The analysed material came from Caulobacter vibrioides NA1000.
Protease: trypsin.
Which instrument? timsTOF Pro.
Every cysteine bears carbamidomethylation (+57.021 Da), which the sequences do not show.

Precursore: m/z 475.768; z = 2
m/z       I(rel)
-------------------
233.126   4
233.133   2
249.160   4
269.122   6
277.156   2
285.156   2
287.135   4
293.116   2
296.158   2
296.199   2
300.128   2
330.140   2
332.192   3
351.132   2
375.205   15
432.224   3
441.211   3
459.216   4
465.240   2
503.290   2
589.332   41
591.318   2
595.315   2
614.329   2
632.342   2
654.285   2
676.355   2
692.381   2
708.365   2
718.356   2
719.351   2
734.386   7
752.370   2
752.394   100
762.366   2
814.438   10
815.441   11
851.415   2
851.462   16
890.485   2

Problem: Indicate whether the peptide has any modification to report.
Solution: No reportable modification.

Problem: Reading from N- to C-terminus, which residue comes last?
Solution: Arginine (R)

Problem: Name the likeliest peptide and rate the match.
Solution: VVYLTAER
Confidence: secure, 99%
Alternatives: none close

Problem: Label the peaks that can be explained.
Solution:
752.394 → y6
589.332 → y5
851.462 → y7
375.205 → y3
734.386 → y6-H2O
287.135 → y2-NH3
459.216 → y4-NH3
249.160 → internal YL-CO
277.156 → internal YL

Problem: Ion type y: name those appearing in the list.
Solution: y3, y5, y6 and y7.

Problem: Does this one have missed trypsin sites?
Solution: None were missed.

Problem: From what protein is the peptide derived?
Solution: Chromosomal replication initiator protein DnaA (dnaA, B8GWW5), residues 215 to 222.